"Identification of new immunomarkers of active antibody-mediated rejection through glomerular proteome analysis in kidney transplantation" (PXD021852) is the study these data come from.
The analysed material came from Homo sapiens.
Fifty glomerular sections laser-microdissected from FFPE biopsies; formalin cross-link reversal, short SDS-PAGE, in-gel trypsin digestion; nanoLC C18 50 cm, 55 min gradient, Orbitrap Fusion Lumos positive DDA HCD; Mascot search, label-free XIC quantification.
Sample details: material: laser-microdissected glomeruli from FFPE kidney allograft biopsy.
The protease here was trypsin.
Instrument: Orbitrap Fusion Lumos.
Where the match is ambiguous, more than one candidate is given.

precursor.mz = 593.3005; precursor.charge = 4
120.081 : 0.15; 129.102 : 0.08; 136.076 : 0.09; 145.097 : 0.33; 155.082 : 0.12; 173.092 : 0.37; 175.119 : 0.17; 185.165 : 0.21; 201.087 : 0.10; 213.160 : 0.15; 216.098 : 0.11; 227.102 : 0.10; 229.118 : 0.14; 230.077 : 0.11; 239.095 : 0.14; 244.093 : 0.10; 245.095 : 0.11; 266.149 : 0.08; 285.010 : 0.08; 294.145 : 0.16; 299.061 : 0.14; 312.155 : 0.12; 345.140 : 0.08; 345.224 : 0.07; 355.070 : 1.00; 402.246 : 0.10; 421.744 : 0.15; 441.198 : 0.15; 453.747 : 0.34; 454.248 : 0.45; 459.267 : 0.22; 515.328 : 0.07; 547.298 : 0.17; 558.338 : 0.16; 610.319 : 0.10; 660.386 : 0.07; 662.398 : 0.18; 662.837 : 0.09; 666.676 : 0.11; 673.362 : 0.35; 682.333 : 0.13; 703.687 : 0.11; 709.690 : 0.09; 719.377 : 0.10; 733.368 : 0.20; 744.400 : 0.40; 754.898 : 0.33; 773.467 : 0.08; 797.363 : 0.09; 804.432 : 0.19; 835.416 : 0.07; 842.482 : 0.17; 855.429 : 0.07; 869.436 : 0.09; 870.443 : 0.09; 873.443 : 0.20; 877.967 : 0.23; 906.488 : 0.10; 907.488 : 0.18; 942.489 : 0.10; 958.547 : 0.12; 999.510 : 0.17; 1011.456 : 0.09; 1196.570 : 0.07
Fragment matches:
120.081,immonium F
136.076,immonium Y
145.097,a2
155.082,b2-H2O
173.092,b2
175.119,y1
662.837,y10++
666.676,y16+++
682.333,y5
709.690,y17+++
719.377,y11++
733.368,y18+++
754.898,y12++
797.363,y6
804.432,y13++
877.967,y14++
942.489,y15++
999.510,y16++
1011.456,y8
1196.570,y9
Matches:
* ATAENEFVALKK[+57.0215]DVDC[+57.0215]AYLR | 80%
* ATAENEFVALK[+57.0215]KDVDC[+57.0215]AYLR | 5%
Measured neutral mass: 2369.173 Da